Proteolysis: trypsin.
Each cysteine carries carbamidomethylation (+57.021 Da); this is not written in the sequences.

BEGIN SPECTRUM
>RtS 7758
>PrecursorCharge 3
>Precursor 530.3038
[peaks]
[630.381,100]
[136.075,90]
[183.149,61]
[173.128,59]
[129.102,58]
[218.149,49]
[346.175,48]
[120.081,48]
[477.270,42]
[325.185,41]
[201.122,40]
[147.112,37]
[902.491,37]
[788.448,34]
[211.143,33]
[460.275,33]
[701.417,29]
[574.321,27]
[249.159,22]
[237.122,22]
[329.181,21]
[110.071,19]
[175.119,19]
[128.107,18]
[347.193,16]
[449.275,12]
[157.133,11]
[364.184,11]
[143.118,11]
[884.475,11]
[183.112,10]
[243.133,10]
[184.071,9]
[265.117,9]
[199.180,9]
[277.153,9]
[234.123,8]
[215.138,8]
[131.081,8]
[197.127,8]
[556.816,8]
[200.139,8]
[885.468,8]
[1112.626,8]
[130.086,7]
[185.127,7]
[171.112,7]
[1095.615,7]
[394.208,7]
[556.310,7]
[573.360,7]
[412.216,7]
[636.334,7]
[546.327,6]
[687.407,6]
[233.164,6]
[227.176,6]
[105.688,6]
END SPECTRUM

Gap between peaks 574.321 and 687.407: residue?
Delta = 113.086; match: leucine or isoleucine (L/I) (residue mass 113.084).

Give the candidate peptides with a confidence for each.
{"VTYLPINSAGLIEAK": 0.99}

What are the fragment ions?
y1 at 147.11 | y2 at 218.15 | y3 at 347.19 | y4 at 460.28 | y5 at 573.36 | y6 at 630.38 | y7 at 701.42 | y8 at 788.45 | y9 at 902.49 | y11 at 1112.63 | y11²⁺ at 556.82 | b2 at 201.12 | b3 at 364.18 | b4 at 477.27 | b5 at 574.32 | b6 at 687.41 | y1-H2O at 129.10 | y1-NH3 at 130.09 | y2-H2O at 200.14 | y3-H2O at 329.18 | y9-H2O at 884.48 | y9-NH3 at 885.47 | b2-H2O at 183.11 | b3-H2O at 346.18 | b5-H2O at 556.31 | a2 at 173.13 | a4 at 449.28 | a5 at 546.33 | GL-CO internal at 143.12 | GL internal at 171.11 | LP-CO internal at 183.15 | LI-CO internal at 199.18 | LP internal at 211.14 | IE-CO internal at 215.14 | LI internal at 227.18 | TY-CO internal at 237.12 | IE internal at 243.13 | YL-CO internal at 249.16 | TY internal at 265.12 | YL internal at 277.15 | PIN internal at 325.19 | PINS internal at 412.22 | imm Y at 136.08

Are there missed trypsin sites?
No site was missed.